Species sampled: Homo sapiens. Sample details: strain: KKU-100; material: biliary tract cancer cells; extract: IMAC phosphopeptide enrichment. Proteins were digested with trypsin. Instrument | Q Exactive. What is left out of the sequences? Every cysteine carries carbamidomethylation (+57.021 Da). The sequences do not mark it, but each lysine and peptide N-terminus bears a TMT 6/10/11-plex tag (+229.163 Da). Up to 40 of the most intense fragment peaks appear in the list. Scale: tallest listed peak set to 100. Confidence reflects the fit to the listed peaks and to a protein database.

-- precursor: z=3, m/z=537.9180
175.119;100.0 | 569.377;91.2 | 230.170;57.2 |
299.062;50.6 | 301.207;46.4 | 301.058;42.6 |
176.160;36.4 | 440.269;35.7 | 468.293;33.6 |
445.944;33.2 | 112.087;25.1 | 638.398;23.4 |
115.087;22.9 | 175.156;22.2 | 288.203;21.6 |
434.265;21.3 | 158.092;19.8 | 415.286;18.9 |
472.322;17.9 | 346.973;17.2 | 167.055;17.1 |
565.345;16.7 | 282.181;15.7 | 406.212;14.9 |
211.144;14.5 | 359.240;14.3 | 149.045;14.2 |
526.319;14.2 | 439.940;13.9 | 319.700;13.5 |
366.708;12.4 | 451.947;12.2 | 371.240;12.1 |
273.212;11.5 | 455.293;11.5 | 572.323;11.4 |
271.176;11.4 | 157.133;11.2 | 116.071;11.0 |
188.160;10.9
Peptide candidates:
  S(ph)RS(ph)RS(ph)PLAIR | probable, 90%
Modifications: phosphorylation on S1, phosphorylation on S3 and phosphorylation on S5; Molecular formula: C55[13C]4H110N20[15N]O25P3; Monoisotopic mass: 1610.7299 Da; Backbone bonds with an ion: 5 of 9; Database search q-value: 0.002; Protein match: Serine/arginine repetitive matrix protein 2 (SRRM2, Q9UQ35); Protein positions: 2042-2051; Organism: Homo sapiens; Observed mass: 1610.732 Da; Order not fixed by the main ion series: S1-S5
Annotated peaks:
112.087  imm R-NH3
158.092  y1-NH3
175.119  y1
230.170  intact tag
271.176  y2-NH3
282.181  int. PLA
288.203  y2
319.700  y6-H3PO4^2+
359.240  y3
455.293  b2-H3PO4
472.322  y4
569.377  y5
638.398  y6-H3PO4